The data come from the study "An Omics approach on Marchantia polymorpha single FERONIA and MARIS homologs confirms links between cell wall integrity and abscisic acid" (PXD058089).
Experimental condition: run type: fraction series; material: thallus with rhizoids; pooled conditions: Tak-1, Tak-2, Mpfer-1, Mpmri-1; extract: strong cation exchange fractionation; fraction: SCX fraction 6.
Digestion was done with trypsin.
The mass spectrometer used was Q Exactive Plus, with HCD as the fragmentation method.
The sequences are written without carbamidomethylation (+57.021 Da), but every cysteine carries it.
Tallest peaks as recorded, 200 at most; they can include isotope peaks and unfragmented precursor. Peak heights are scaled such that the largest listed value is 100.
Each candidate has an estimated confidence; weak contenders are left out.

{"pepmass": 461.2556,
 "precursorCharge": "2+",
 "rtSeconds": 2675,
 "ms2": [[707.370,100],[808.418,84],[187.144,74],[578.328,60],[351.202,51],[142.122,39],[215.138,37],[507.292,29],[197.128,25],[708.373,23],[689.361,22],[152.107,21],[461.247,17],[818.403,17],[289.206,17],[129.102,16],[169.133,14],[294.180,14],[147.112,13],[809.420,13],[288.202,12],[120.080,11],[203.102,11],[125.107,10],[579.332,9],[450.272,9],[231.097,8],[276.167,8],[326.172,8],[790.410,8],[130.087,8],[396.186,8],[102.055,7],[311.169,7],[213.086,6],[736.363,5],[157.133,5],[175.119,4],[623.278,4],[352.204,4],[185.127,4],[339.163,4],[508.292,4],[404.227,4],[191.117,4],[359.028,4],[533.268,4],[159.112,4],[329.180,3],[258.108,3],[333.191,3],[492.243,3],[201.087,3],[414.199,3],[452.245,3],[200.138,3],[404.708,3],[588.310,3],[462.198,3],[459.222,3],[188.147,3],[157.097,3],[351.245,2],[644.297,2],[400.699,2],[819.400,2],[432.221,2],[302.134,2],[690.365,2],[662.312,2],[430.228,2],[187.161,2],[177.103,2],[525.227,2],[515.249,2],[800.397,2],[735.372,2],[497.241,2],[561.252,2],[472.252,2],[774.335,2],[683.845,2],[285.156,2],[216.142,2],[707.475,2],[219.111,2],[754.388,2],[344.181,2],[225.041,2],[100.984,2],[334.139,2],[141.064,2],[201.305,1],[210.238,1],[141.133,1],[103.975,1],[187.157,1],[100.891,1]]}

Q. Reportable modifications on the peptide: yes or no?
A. None.

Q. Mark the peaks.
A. 707.37 -> y7 | 808.42 -> y8 | 187.14 -> a2 | 578.33 -> y6 | 351.20 -> y3 | 215.14 -> b2 | 507.29 -> y5 | 197.13 -> b2-H2O | 708.37 -> y7 13C | 689.36 -> y7-H2O | 129.10 -> y1-H2O | 294.18 -> y2 | 147.11 -> y1 | 809.42 -> y8 13C | 120.08 -> imm(F) | 203.10 -> internal-TE-CO | 579.33 -> y6 13C | 450.27 -> y4 | 231.10 -> internal-TE | 326.17 -> b3-H2O | 790.41 -> y8-H2O | 130.09 -> y1-NH3 | 102.06 -> imm(E) | 213.09 -> internal-TE-H2O | 352.20 -> y3 13C | 508.29 -> y5 13C | 258.11 -> internal-EAG | 333.19 -> y3-H2O | 201.09 -> internal-EA | 452.25 -> p-H2O++ | 404.71 -> y8++ | 188.15 -> a2 13C | 157.10 -> internal-GV | 302.13 -> internal-TEA | 690.37 -> y7-H2O 13C | 285.16 -> internal-AGVG | 216.14 -> b2 13C | 344.18 -> b3

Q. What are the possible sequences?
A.
#1 LTEAGVGFK [firm]

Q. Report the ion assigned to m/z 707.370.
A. Identity of m/z 707.370: y7 - the last 7 residues (EAGVGFK), charge 1+.